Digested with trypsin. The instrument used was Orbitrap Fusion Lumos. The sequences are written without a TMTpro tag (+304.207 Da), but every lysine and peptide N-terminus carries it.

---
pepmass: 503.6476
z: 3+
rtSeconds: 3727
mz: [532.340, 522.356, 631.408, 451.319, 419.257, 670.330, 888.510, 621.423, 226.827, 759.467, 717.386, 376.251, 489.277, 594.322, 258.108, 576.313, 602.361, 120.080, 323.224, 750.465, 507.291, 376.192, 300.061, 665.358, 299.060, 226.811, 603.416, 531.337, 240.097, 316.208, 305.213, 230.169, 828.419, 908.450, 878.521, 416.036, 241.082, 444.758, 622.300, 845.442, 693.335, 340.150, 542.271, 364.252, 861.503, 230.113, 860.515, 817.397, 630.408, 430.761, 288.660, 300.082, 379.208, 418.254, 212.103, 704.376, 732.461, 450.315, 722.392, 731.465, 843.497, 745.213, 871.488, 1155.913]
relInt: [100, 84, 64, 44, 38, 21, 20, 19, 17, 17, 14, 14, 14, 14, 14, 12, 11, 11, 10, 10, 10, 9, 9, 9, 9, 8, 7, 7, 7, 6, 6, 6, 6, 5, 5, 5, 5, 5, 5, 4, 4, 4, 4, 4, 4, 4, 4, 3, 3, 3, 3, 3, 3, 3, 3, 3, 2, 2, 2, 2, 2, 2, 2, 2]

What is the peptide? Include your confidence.
NLVQQ[+0.9840]VAK (prob. 0.99)

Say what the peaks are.
230.11 (internal QQ[+0.9840]-CO); 258.11 (internal QQ[+0.9840]); 305.21 (tag ion); 419.26 (b1); 451.32 (y1); 522.36 (y2); 532.34 (b2); 603.42 (a3); 621.42 (y3); 631.41 (b3); 732.46 (y4-H2O); 750.47 (y4); 759.47 (b4); 860.52 (a5); 861.50 (y5-NH3); 871.49 (b5-NH3); 878.52 (y5); 888.51 (b5)